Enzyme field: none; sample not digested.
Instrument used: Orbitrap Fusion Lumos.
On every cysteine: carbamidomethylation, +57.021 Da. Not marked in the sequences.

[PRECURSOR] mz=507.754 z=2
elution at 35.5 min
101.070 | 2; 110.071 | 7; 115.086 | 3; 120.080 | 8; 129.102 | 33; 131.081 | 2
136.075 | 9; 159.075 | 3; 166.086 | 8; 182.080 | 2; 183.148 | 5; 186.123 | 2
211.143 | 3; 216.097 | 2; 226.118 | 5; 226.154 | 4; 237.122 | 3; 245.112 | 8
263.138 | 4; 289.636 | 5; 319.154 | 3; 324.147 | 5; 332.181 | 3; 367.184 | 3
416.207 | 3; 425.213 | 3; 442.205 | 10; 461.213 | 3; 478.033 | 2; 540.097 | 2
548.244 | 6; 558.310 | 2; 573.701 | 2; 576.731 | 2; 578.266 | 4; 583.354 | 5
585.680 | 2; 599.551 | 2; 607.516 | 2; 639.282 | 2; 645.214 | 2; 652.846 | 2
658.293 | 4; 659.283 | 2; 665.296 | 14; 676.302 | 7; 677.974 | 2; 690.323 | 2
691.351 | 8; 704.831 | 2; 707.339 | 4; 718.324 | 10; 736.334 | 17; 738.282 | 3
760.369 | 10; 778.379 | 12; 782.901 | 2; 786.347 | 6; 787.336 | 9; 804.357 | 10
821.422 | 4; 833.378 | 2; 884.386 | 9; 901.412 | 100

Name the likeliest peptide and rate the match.
1) LPQQSHSAF, confident, 99%

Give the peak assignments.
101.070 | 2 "imm(Q)"; 110.071 | 7 "imm(H)"; 115.086 | 3 "n/a"; 120.080 | 8 "imm(F)"; 129.102 | 33 "n/a"; 131.081 | 2 "internal SA-CO"
136.075 | 9 "n/a"; 159.075 | 3 "internal SA"; 166.086 | 8 "y1+"; 182.080 | 2 "n/a"; 183.148 | 5 "a2+"; 186.123 | 2 "n/a"
211.143 | 3 "b2+"; 216.097 | 2 "internal QS"; 226.118 | 5 "internal PQ"; 226.154 | 4 "n/a"; 237.122 | 3 "y2+"; 245.112 | 8 "n/a"
263.138 | 4 "n/a"; 289.636 | 5 "n/a"; 319.154 | 3 "n/a"; 324.147 | 5 "n/a"; 332.181 | 3 "n/a"; 367.184 | 3 "n/a"
416.207 | 3 "b8-H2O++"; 425.213 | 3 "b8++"; 442.205 | 10 "y8-H2O++"; 461.213 | 3 "y4+"; 478.033 | 2 "n/a"; 540.097 | 2 "n/a"
548.244 | 6 "y5+"; 558.310 | 2 "n/a"; 573.701 | 2 "n/a"; 576.731 | 2 "n/a"; 578.266 | 4 "internal PQQSH"; 583.354 | 5 "n/a"
585.680 | 2 "n/a"; 599.551 | 2 "n/a"; 607.516 | 2 "n/a"; 639.282 | 2 "n/a"; 645.214 | 2 "n/a"; 652.846 | 2 "n/a"
658.293 | 4 "y6-H2O+"; 659.283 | 2 "n/a"; 665.296 | 14 "internal PQQSHS"; 676.302 | 7 "y6+"; 677.974 | 2 "n/a"; 690.323 | 2 "n/a"
691.351 | 8 "b6+"; 704.831 | 2 "n/a"; 707.339 | 4 "n/a"; 718.324 | 10 "n/a"; 736.334 | 17 "n/a"; 738.282 | 3 "n/a"
760.369 | 10 "b7-H2O+"; 778.379 | 12 "b7+"; 782.901 | 2 "n/a"; 786.347 | 6 "y7-H2O+"; 787.336 | 9 "y7-NH3+"; 804.357 | 10 "y7+"
821.422 | 4 "n/a"; 833.378 | 2 "n/a"; 884.386 | 9 "y8-NH3+"; 901.412 | 100 "y8+"

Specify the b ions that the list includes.
b2, b6, b7 and b8.

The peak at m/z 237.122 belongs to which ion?
m/z 237.122 is due to y2+, that is, the last 2 residues (AF), charge 1+.